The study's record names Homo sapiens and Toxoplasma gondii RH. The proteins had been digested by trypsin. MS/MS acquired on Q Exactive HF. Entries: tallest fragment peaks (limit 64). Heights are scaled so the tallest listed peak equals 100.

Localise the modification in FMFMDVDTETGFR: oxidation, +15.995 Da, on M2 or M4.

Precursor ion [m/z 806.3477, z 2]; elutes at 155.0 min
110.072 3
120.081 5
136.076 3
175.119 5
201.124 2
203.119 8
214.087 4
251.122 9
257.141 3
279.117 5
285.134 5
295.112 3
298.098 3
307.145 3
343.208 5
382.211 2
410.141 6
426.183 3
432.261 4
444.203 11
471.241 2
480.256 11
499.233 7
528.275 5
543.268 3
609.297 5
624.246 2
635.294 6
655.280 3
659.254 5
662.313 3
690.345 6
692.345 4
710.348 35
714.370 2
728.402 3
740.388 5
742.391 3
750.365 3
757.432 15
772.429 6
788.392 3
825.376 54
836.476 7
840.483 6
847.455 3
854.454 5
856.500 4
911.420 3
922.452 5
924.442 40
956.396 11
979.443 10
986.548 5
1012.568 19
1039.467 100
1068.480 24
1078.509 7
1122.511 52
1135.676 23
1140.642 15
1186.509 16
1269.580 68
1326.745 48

The modification must be on M4, not on M2, to fit b(2) at 279.117, b(3) at 426.183 and y(10) at 1186.509. The modification is assigned to M4: FMFM(ox)DVDTETGFR.

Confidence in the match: 99%
Assigned peaks:
y(9) 1039.467
y(11)-CH4SO 1269.580
y(7) 825.376
y(10)-CH4SO 1122.511
y(8) 924.442
y(6) 710.348
y(10) 1186.509
y(4) 480.256
a(2) 251.122
internal-FM(ox)D 410.141
b(2) 279.117
y(5) 609.297
immonium F 120.081
y(1) 175.119
y(6)-H2O 692.345
b(3) 426.183
b(5)-CH4SO 624.246